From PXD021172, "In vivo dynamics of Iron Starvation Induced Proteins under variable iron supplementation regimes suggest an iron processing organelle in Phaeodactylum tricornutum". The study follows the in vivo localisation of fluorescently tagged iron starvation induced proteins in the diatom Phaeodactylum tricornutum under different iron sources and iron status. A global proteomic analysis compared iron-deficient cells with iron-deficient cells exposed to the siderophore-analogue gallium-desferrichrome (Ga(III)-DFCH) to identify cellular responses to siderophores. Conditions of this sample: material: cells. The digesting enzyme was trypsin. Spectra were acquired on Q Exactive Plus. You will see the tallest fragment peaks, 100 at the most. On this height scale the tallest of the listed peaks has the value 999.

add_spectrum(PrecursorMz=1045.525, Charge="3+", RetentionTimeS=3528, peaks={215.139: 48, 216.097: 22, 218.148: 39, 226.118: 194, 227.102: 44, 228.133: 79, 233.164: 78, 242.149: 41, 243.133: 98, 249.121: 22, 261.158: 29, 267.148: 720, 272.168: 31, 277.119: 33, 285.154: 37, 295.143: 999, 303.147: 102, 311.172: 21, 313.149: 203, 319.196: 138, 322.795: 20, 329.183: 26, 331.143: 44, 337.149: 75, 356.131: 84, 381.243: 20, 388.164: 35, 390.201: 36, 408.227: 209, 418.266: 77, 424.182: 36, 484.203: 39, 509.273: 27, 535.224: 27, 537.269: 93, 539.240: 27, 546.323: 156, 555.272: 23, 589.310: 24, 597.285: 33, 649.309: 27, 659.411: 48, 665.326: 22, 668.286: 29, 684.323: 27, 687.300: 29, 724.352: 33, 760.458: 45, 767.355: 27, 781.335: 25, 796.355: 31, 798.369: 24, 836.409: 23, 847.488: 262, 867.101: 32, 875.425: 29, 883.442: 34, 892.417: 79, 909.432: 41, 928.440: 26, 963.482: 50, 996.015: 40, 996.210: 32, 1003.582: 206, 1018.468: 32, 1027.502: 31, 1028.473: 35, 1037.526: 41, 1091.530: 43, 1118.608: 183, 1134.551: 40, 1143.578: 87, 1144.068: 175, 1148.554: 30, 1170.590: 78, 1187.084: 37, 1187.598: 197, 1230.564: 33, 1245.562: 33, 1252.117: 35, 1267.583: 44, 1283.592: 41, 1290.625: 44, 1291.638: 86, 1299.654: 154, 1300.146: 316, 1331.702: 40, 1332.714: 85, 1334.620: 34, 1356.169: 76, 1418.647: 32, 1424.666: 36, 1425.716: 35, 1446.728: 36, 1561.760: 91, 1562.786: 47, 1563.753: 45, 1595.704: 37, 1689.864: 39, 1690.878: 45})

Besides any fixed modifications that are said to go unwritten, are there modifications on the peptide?
No reportable modification.

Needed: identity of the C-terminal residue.
Residue: lysine (K).

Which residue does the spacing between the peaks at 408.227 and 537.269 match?
Gap: 129.042 | Match: glutamate (E) | Residue mass: 129.043

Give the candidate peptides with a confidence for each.
FFIEPQSPEEQLKDDNVDGVSTIQVTAK
Match confidence: high

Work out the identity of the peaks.
295.143 -> b2; 267.148 -> a2; 1300.146 -> y24²⁺ isotope; 847.488 -> y8; 408.227 -> b3; 1003.582 -> y10; 313.149 -> int(PQS); 226.118 -> int(PQ); 1118.608 -> y11; 546.323 -> y5; 1299.654 -> y24²⁺; 319.196 -> y3; 243.133 -> int(IE); 537.269 -> b4; 1561.760 -> y15; 1143.578 -> y21²⁺; 228.133 -> int(QV); 233.164 -> int(FI-CO); 418.266 -> y4; 215.139 -> int(TI); 659.411 -> y6; 760.458 -> y7; 1690.878 -> y16 isotope; 1290.625 -> y24-H2O²⁺; 227.102 -> int(EP); 242.149 -> int(QL); 1331.702 -> y13; 1134.551 -> y21-H2O²⁺; 1689.864 -> y16; 484.203 -> int(PEEQ); 218.148 -> y2; 1187.084 -> y22²⁺; 390.201 -> int(FIE); 1446.728 -> y14; 597.285 -> int(PEEQL); 668.286 -> int(PQSPEE); 261.158 -> int(FI); 509.273 -> a4; 928.440 -> b8-H2O; 329.183 -> int(QVT); 836.409 -> b14-NH3²⁺; 216.097 -> int(QS); 311.172 -> int(QVT-H2O)

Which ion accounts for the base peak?
It is b2 at m/z 295.143: the first 2 residues (FF), charge 1+.

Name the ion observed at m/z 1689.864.
m/z 1689.864 is labelled y16, which refers to the last 16 residues (KDDNVDGVSTIQVTAK), charge 1+.